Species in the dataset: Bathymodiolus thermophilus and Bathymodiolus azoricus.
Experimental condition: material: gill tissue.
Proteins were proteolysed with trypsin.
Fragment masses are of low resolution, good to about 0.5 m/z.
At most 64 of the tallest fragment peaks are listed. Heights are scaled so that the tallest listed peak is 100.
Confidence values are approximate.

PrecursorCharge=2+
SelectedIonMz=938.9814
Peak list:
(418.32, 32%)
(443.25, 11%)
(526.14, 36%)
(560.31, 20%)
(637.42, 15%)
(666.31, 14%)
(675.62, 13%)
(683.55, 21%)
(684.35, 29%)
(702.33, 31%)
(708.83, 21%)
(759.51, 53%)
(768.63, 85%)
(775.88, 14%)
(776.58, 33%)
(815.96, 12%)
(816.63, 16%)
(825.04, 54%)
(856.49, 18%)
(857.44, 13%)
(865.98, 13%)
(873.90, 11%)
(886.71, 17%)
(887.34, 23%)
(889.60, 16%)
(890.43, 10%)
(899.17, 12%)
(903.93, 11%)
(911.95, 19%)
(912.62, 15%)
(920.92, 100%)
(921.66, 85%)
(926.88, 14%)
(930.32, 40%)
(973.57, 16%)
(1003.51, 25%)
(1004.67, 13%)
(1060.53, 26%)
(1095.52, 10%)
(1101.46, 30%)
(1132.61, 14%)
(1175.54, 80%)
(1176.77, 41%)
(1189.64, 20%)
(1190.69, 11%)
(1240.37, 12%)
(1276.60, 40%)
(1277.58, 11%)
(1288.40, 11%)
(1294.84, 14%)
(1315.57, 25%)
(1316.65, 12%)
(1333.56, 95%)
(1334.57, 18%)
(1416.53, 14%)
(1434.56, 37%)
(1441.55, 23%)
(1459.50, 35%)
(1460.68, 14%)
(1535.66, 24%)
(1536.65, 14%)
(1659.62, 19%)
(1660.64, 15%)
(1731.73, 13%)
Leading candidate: DIITTGTN[Deamidated]GNITDAASLAK [strong]
Molecular formula: C78H133N21O32
Calculated monoisotopic mass: 1875.9426 Da
Backbone bonds with an ion: 13 of 18
Observed mass: 1875.948 Da
Residues whose order the peaks leave open: D1-I2, T12-D13, S16-L17, A18-K19
Marked peaks: 418.32 [y4]; 443.25 [b4]; 526.14 [b5-H2O]; 560.31 [y6]; 684.35 [b7-H2O]; 702.33 [b7]; 768.63 [y16++]; 776.58 [y8]; 825.04 [y17++]; 856.49 [b9-H2O]; 889.60 [y9]; 890.43 [y9 13C]; 930.32 [precursor-H2O++]; 1003.51 [y10]; 1004.67 [y10 13C]; 1060.53 [y11]; 1101.46 [b11]; 1175.54 [y12]; 1276.60 [y13]; 1277.58 [y13 13C]; 1315.57 [y14-H2O]; 1316.65 [y14-H2O 13C]; 1333.56 [y14]; 1334.57 [y14 13C]; 1434.56 [y15]; 1441.55 [b15-H2O]; 1459.50 [b15]; 1460.68 [b15 13C]; 1535.66 [y16]; 1536.65 [y16 13C]; 1659.62 [b17]; 1660.64 [b17 13C]